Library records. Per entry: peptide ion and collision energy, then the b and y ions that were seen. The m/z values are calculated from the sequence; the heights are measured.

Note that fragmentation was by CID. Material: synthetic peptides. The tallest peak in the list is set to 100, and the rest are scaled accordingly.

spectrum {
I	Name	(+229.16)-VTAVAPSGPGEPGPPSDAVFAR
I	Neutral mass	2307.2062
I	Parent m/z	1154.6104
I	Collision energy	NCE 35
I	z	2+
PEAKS
1637.792=100 <y17>
1113.569=89 <y11>
671.429=72 <b5>
600.392=60 <b4>
1195.652=50 <b11>
501.323=36 <b3>
1708.829=36 <y18>
563.330=30 <y5>
1396.686=17 <y14>
959.495=13 <y9>
1453.707=13 <y15>
430.286=11 <b2>
1745.891=11 <b17>
1979.982=10 <y21>
855.514=9 <b7>
912.535=9 <b8>
1807.897=9 <y19>
1540.739=8 <y16>
1349.726=6 <b13>
1878.934=5 <y20>
819.400=4 <y17++>
1016.516=4 <y10>
329.239=3 <b1>
1066.609=3 <b10>
1242.611=3 <y12>
1299.633=3 <y13>
678.357=2 <y6>
768.482=2 <b6>
854.918=2 <y18++>
862.442=2 <y8>
1915.996=2 <b19>
393.224=1 <y3>
939.971=1 <y20++>
1292.705=1 <b12>
}

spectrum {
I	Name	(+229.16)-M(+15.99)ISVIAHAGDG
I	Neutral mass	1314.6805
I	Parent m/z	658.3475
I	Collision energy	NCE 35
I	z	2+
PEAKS
620.831=100 <b10++>
534.807=65 <b8++>
499.289=64 <b7++>
860.511=48 <b6>
563.318=32 <b9++>
789.474=27 <b5>
456.184=20 <y5>
640.305=18 <y7>
527.221=17 <y6>
676.390=10 <b4>
377.206=7 <b1>
490.290=5 <b2>
577.322=5 <b3>
997.570=5 <b7>
319.125=3 <y4>
248.088=2 <y3>
470.248=2 <y10++>
826.405=2 <y9>
939.489=2 <y10>
413.706=1 <y9++>
}

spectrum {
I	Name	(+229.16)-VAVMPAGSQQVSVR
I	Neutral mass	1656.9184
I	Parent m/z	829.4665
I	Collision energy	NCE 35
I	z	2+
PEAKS
1028.548=100 <y10>
630.385=64 <b4>
499.344=56 <b3>
1159.589=44 <y11>
400.276=34 <b2>
1329.694=33 <y13>
1258.657=19 <y12>
329.239=17 <b1>
798.474=8 <b6>
860.458=6 <y8>
1297.714=5 <b11>
931.496=4 <y9>
1483.814=4 <b13>
629.832=3 <y12++>
716.405=3 <y6>
727.437=3 <b5>
942.528=3 <b8>
1070.587=3 <b9>
361.219=2 <y3>
514.778=2 <y10++>
588.346=2 <y5>
803.437=2 <y7>
855.496=2 <b7>
1198.645=2 <b10>
1384.746=2 <b12>
460.288=1 <y4>
580.298=1 <y11++>
}

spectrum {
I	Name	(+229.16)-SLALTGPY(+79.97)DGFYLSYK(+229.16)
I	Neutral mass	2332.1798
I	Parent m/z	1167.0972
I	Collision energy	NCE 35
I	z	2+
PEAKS
1106.608=100 <y7>
1618.739=46 <y11>
1227.586=45 <b9>
715.455=41 <b5>
614.407=34 <b4>
501.323=33 <b3>
626.371=21 <y3>
1719.787=21 <y12>
1561.718=18 <y10>
430.286=17 <b2>
772.477=14 <b6>
902.518=14 <y5>
539.339=11 <y2>
739.455=10 <y4>
376.276=9 <y1>
1707.823=9 <b13>
1832.871=9 <y13>
1903.908=7 <y14>
1049.587=5 <y6>
1221.635=5 <y8>
1431.676=5 <b11>
1594.739=5 <b12>
1112.559=4 <b8>
1464.665=4 <y9>
1284.607=2 <b10>
1957.919=2 <b15>
781.362=1 <y10++>
952.458=1 <y14++>
}

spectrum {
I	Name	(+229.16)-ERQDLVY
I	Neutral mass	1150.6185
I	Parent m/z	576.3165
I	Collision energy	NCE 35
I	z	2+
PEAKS
379.703=100 <b4++>
485.780=82 <b6++>
436.245=43 <b5++>
515.314=14 <b2>
970.552=8 <b6>
871.484=6 <b5>
359.213=4 <b1>
394.234=4 <y3>
793.420=4 <y6>
182.081=3 <y1>
509.261=3 <y4>
758.399=3 <b4>
281.150=2 <y2>
}

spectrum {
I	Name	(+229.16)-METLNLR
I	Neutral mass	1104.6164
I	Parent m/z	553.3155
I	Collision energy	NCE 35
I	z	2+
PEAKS
818.428=100 <b5>
616.378=63 <y5>
490.253=60 <b2>
704.385=53 <b4>
931.512=53 <b6>
745.420=51 <y6>
591.301=45 <b3>
175.119=20 <y1>
361.211=17 <b1>
515.330=16 <y4>
288.203=6 <y2>
402.246=6 <y3>
308.692=1 <y5++>
}

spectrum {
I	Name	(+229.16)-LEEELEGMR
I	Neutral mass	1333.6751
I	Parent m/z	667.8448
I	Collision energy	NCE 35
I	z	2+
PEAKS
972.509=100 <b6>
730.382=70 <b4>
363.181=64 <y3>
605.308=54 <y5>
601.339=40 <b3>
843.466=40 <b5>
1029.530=38 <b7>
992.435=37 <y8>
863.393=32 <y7>
472.297=29 <b2>
734.350=27 <y6>
1160.571=21 <b8>
343.254=18 <b1>
492.223=6 <y4>
306.159=1 <y2>
}

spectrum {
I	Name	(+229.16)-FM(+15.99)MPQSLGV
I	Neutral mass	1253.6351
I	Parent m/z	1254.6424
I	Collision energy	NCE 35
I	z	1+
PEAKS
1080.542=100 <b7>
655.315=38 <b3>
967.458=32 <b6>
1137.563=30 <b8>
880.426=17 <b5>
524.274=16 <b2>
600.335=15 <y6>
377.239=5 <b1>
731.376=4 <y7>
878.411=2 <y8>
752.367=1 <b4>
}

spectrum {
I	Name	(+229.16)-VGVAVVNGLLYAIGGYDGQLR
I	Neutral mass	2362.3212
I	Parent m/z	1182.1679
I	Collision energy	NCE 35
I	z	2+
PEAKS
1609.833=100 <y15>
473.283=86 <y4>
865.416=85 <y8>
1708.902=80 <y16>
1151.735=79 <b10>
1212.601=76 <y11>
1038.651=74 <b9>
1325.685=72 <y12>
754.502=69 <b6>
1498.919=67 <b13>
655.434=66 <b5>
1049.537=65 <y10>
1891.053=62 <b17>
1879.007=59 <y18>
556.366=55 <b4>
1314.798=53 <b11>
1495.790=50 <y14>
485.328=49 <b3>
978.500=47 <y9>
1385.835=43 <b12>
868.545=37 <b7>
1807.970=36 <y17>
925.567=35 <b8>
808.395=27 <y7>
1555.941=20 <b14>
386.260=16 <b2>
1438.769=13 <y13>
1612.962=11 <b15>
805.420=10 <y15++>
1018.052=9 <y20++>
904.489=7 <y17++>
1978.076=6 <y19>
588.310=5 <y5>
989.541=4 <y19++>
1776.026=4 <b16>
748.399=3 <y14++>
751.373=3 <y6>
606.804=2 <y11++>
663.346=2 <y12++>
854.954=2 <y16++>
525.272=1 <y10++>
}

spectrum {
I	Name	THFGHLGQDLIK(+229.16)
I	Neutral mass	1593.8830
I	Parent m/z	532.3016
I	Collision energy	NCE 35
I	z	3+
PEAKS
553.773=100 <b10++>
376.276=88 <y1>
678.896=88 <y10++>
489.360=87 <y2>
497.230=85 <b9++>
610.315=57 <b11++>
602.444=18 <y3>
439.717=16 <b8++>
580.263=15 <b5>
239.114=14 <b2>
605.361=13 <y9++>
717.471=13 <y4>
508.321=10 <y7++>
576.851=10 <y8++>
359.239=9 <y4++>
386.182=8 <b3>
375.688=7 <b7++>
443.204=5 <b4>
451.779=5 <y6++>
347.177=4 <b6++>
423.268=4 <y5++>
747.425=4 <y11++>
750.368=4 <b7>
902.551=4 <y6>
245.184=3 <y2++>
693.347=3 <b6>
878.427=3 <b8>
222.106=2 <b4++>
290.635=2 <b5++>
301.726=2 <y3++>
993.454=2 <b9>
1106.538=2 <b10>
845.529=1 <y5>
}

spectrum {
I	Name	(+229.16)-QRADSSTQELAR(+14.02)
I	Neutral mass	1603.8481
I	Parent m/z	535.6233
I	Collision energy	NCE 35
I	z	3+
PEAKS
514.330=100 <b2>
350.701=77 <b4++>
708.868=39 <b11++>
616.807=36 <b9++>
905.469=27 <y8>
673.349=24 <b10++>
502.298=19 <y4>
510.751=19 <y9++>
630.357=15 <y5>
373.256=11 <y3>
624.321=11 <y11++>
189.135=9 <y1>
552.286=7 <b8++>
731.405=7 <y6>
257.669=6 <b2++>
394.217=6 <b5++>
700.394=6 <b4>
488.256=5 <b7++>
585.367=5 <b3>
315.682=4 <y5++>
358.229=4 <b1>
437.733=4 <b6++>
453.238=4 <y8++>
787.426=4 <b5>
818.437=4 <y7>
293.187=3 <b3++>
366.206=3 <y6++>
409.722=3 <y7++>
260.172=2 <y2>
187.132=1 <y3++>
546.270=1 <y10++>
}

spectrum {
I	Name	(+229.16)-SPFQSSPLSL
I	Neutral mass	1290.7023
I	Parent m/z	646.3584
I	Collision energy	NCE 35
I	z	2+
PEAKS
863.446=100 <b6>
429.271=60 <y4>
1073.583=20 <b8>
603.335=11 <y6>
689.382=11 <b4>
776.414=9 <b5>
516.303=8 <y5>
219.134=6 <y2>
561.323=5 <b3>
317.202=4 <b1>
975.515=4 <y9>
731.393=3 <y7>
414.255=2 <b2>
}

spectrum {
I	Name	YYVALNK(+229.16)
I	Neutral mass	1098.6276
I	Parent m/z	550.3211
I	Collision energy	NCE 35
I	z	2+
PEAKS
490.319=100 <y2>
674.440=59 <y4>
610.324=54 <b5>
603.403=45 <y3>
327.134=32 <b2>
376.276=30 <y1>
497.239=28 <b4>
426.202=27 <b3>
773.508=26 <y5>
387.258=16 <y5++>
724.366=10 <b6>
337.724=1 <y4++>
468.789=1 <y6++>
}